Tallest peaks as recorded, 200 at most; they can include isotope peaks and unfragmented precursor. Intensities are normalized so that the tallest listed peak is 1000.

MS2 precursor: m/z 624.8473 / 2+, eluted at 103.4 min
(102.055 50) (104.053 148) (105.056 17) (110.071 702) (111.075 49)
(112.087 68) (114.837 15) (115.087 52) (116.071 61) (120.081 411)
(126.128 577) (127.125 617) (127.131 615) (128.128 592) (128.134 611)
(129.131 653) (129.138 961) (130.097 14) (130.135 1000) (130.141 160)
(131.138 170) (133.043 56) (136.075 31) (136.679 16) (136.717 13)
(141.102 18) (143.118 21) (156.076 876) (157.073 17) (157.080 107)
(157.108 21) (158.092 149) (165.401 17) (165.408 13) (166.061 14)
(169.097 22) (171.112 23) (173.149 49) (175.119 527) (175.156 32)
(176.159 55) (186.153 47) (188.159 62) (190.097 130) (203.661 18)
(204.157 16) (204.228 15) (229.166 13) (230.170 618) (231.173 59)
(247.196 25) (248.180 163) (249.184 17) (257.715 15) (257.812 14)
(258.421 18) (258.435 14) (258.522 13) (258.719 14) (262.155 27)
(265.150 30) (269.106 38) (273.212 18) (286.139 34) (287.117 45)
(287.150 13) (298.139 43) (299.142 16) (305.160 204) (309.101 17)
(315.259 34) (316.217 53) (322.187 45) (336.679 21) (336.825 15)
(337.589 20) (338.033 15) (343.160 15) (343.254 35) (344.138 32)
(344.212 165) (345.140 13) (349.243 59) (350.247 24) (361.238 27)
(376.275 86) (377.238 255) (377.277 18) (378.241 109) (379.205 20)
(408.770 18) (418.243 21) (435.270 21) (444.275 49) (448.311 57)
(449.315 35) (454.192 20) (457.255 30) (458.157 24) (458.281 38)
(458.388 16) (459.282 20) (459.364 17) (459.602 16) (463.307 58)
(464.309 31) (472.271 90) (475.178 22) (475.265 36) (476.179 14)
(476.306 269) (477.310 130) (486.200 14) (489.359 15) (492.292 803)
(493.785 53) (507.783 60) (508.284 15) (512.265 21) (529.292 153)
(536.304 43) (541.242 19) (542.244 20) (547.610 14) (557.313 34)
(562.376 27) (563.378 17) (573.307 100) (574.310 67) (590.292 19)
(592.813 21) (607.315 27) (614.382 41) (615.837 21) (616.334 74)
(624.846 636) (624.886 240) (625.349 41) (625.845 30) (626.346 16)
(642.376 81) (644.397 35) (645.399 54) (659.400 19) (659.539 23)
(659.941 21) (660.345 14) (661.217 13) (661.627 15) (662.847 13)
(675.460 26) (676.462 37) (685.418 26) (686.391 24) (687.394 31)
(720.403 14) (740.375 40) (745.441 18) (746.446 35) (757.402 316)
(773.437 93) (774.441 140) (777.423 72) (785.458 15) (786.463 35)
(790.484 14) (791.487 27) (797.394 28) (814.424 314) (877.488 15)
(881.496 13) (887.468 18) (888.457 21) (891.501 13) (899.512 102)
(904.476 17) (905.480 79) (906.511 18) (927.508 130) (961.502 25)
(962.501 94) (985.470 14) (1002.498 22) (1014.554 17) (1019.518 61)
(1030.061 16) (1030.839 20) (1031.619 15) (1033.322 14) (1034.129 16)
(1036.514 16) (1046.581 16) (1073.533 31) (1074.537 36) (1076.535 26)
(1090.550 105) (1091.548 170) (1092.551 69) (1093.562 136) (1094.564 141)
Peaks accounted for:
y1: 175.119
y2: 322.187
y3: 435.270
y4: 492.292
y5: 607.315
y6: 720.403
y7: 777.423
y8: 905.480
b1: 344.212
b2: 472.271
b3: 529.292
b4: 642.376
b5: 757.402
b6: 814.424
b7: 927.508
y1-H2O: 157.108
y1-NH3: 158.092
y2-NH3: 305.160
y3-NH3: 418.243
y4-NH3: 475.265
y5-NH3: 590.292
y8-H2O: 887.468
y8-NH3: 888.457
b3-NH3: 512.265
b5-NH3: 740.375
b6-NH3: 797.394
a1: 316.217
a2: 444.275
a4: 614.382
a7: 899.512
precursor-H2O(2+): 615.837
precursor-NH3(2+): 616.334
precursor(2+): 624.846
GLD internal: 286.139
GLDG internal: 343.160
imm(R-NH3): 112.087
imm(F): 120.081
whole tag: 230.170
reporter ion: 126.128
reporter ion: 127.125
reporter ion: 127.131
reporter ion: 128.128
reporter ion: 128.134
reporter ion: 129.131
reporter ion: 129.138
reporter ion: 130.135
reporter ion: 130.141
reporter ion: 131.138
whole tag M+1: 231.173
precursor(2+) M+1: 625.349
precursor(2+) M+2: 625.845
precursor(2+) M+3: 626.346
Leading candidate: (+229.16)-NQGLDGLFR
P(correct): 99%
Other candidates: none
Modified residues: a TMT 6/10/11-plex tag on the N-terminus
Elemental formula: C52[13C]4H90N15[15N]O16
Theoretical neutral mass: 1247.6825 Da
Share of listed intensity explained: 61%
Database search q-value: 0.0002
Species: Mus musculus
Precursor neutral mass: 1247.680 Da

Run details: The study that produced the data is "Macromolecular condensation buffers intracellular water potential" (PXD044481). Organism of origin: Mus musculus. Protein digestion was performed with trypsin. Fragmentation: HCD; instrument: Q Exactive.